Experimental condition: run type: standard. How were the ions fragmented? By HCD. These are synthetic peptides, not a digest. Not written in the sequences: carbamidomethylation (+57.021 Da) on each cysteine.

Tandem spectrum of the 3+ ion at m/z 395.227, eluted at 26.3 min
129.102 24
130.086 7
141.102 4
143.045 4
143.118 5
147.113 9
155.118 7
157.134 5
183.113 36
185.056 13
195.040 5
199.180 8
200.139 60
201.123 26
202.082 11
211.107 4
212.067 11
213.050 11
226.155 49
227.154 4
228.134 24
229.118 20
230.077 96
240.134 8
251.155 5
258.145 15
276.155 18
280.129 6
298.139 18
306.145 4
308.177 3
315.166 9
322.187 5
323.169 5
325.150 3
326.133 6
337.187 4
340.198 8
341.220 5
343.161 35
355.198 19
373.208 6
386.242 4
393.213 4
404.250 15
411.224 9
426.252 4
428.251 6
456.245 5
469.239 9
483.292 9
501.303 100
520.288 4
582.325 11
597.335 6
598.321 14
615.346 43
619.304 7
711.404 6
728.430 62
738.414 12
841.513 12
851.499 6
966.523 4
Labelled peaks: 147.113 (y1 +K), 276.155 (y2 +E), 404.250 (y3 +K), 501.303 (y4 +P), 251.155 (y4^2), 615.346 (y5 +N), 308.177 (y5^2), 728.430 (y6 +L), 841.513 (y7 +I), 229.118 (b2 +LD), 343.161 (b3 +N), 456.245 (b4 +I), 129.102 (y1-18), 130.086 (y1-17), 258.145 (y2-18), 386.242 (y3-18), 483.292 (y4-18), 597.335 (y5-18), 598.321 (y5-17), 711.404 (y6-17), 211.107 (b2-18), 325.150 (b3-18), 326.133 (b3-17), 201.123 (a2), 315.166 (a3), 428.251 (a4), 200.139 (int(NI-28)), 202.082 (int(DN-28)), 226.155 (int(PK)), 228.134 (int(NI)), 230.077 (int(DN)), 337.187 (int(PKE-18)), 340.198 (int(NPK)), 341.220 (int(NIL)), 355.198 (int(PKE)), 469.239 (int(NPKE))
Best hit: LDNILNPKEK
Probability: 0.99
Mods: none; Formula: C52H90N14O17; Calculated mass: 1182.6608 Da